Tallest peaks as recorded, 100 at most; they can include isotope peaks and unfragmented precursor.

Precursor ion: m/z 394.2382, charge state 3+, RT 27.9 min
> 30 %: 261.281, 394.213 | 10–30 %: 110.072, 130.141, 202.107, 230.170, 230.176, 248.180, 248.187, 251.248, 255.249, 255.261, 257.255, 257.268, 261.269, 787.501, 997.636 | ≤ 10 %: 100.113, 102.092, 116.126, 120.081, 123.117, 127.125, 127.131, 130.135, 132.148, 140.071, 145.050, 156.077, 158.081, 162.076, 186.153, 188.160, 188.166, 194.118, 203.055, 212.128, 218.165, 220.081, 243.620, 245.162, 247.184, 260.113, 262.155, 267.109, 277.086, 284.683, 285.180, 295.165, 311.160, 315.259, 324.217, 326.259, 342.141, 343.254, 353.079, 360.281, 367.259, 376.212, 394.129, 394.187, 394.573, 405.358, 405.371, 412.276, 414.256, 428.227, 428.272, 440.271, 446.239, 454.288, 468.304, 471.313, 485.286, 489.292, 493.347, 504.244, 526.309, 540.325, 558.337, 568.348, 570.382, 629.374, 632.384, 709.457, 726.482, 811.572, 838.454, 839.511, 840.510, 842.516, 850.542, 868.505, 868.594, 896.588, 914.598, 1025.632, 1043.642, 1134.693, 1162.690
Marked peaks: 110.072 [imm. H] | 127.125 [reporter] | 127.131 [reporter] | 130.135 [reporter] | 130.141 [reporter] | 156.077 [y1] | 230.170 [tag ion] | 267.109 [y2-H2O] | 315.259 [a1] | 342.141 [y3] | 343.254 [b1] | 454.288 [b2-NH3] | 471.313 [b2] | 570.382 [b3] | 709.457 [b4-NH3] | 726.482 [b4] | 838.454 [y7] | 868.594 [a6] | 896.588 [b6] | 997.636 [a7] | 1025.632 [b7]
Ranked matches:
1. (tmt)-IQVRLGEH (prob. 65%)

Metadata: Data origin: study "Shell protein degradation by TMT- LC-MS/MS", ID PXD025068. Sample origin: Spondylus gaederopus. Shell powder demineralised in cold acetic acid; acid-soluble and insoluble matrices combined, FASP trypsin digestion, C18 cleanup, TMT 11-plex labelling and pooling; EASY-nLC 1200 with Q Exactive HF-X, 77 min gradient, DDA top 10. Sample details: material: shell powder; extract: intracrystalline proteins, acid-soluble and acid-insoluble matrix combined; treatment: artificial ageing by heating at 110 °C; tmt channels: heating times 0, 1, 2, 4, 8, 16, 24, 48, 96, 240 h plus blank. Protein cleavage by trypsin.